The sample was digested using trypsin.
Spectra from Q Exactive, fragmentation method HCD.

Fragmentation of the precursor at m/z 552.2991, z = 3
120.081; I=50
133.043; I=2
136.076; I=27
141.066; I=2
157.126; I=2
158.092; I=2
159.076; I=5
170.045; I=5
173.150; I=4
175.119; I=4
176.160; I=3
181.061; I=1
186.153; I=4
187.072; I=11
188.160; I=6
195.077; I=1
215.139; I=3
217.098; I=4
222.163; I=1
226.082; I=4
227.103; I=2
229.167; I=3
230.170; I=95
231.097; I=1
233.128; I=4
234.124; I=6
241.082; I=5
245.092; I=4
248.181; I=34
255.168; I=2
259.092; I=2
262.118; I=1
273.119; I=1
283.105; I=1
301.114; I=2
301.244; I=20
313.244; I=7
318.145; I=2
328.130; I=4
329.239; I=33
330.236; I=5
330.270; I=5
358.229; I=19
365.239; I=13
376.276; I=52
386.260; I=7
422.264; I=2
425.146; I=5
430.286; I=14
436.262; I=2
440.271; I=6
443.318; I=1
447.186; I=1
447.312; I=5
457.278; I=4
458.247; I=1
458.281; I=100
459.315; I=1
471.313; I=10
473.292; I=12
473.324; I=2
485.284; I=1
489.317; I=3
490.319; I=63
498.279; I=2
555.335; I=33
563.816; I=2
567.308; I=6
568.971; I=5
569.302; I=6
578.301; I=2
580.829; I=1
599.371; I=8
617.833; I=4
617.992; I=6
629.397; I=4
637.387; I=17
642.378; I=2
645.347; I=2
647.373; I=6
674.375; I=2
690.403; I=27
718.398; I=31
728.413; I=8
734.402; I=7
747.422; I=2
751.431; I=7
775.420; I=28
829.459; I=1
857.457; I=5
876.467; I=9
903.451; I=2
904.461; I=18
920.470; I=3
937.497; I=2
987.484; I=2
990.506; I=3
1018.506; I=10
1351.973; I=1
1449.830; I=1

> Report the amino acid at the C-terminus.
Lysine (K)

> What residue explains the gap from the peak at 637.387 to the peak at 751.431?
Observed 114.044, residue mass 114.043, matched to asparagine (N).

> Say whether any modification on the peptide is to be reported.
Yes, namely a TMT 6/10/11-plex tag on the N-terminus and a TMT 6/10/11-plex tag on K10.

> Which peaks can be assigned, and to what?
376.28 = y1, 490.32 = y2, 637.39 = y3, 751.43 = y4, 937.50 = y6, 329.24 = b1, 458.28 = b2, 555.34 = b3, 718.40 = b4, 775.42 = b5, 904.46 = b6, 1018.51 = b7, 473.29 = y2-NH3, 734.40 = y4-NH3, 920.47 = y6-NH3, 440.27 = b2-H2O, 301.24 = a1, 430.29 = a2, 690.40 = a4, 747.42 = a5, 876.47 = a6, 990.51 = a7, 159.08 = int(GE-CO), 187.07 = int(GE), 227.10 = int(EP), 234.12 = int(NF-CO), 262.12 = int(NF), 283.11 = int(GEN-H2O), 301.11 = int(GEN), 318.15 = int(PYG), 447.19 = int(EPYG), 120.08 = F immonium, 136.08 = Y immonium, 230.17 = cleaved tag

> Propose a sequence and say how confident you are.
(tmt)-VEPYGENFNK(tmt)
Certainty: confident
Competing matches: none in contention

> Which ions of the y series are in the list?
y1, y2, y3, y4 and y6.

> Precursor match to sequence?
The calculated m/z equals 552.2995; accordingly, the error equals -0.8 ppm.

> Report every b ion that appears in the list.
b1, b2, b3, b4, b5, b6 and b7.